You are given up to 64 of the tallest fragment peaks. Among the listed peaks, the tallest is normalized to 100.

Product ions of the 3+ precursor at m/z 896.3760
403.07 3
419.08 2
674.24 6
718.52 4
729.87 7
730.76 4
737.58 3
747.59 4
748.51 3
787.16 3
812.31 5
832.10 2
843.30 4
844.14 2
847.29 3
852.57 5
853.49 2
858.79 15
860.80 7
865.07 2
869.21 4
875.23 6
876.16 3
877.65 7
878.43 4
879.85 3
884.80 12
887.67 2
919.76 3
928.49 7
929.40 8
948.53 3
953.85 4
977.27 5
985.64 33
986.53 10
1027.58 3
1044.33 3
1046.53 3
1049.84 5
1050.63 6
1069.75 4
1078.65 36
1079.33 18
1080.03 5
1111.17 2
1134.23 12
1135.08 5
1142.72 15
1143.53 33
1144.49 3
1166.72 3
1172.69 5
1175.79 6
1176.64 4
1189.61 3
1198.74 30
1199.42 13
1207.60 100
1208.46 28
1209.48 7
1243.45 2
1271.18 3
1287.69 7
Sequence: LC(+57.02)EEGENSFQFSYEDDM(+15.99)SIKDK
Confidence in the match: near certain
Other candidates: -
Formula: C113H167N27O45S2
Explained intensity: 52%
Backbone bonds with an ion: 8 of 21
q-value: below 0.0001
Measured neutral mass: 2686.106 Da
Order not fixed by the main ion series: G5-E6, F9-D21
Explained peaks: b3 403.07, y21+++ 858.79, y14++ 884.80, y15++ 928.49, y16++ 985.64, y18++ 1078.65, y9-NH3 1079.33, y19-H2O++ 1134.23, y19++ 1142.72, y20-H2O++ 1198.74, y20++ 1207.60, b21++ 1271.18, y21++ 1287.69

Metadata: Sampled organism(s): Eubacterium limosum. Sample conditions: strain: ATCC 8486; genome: CP019962.1; material: cells; treatment: gamma-butyrobetaine as growth substrate; dose: 50 mM; medium: defined anaerobic low salt medium. The digest was prepared with trypsin. Spectra from Orbitrap Fusion. Fragment tolerance: 0.5 m/z.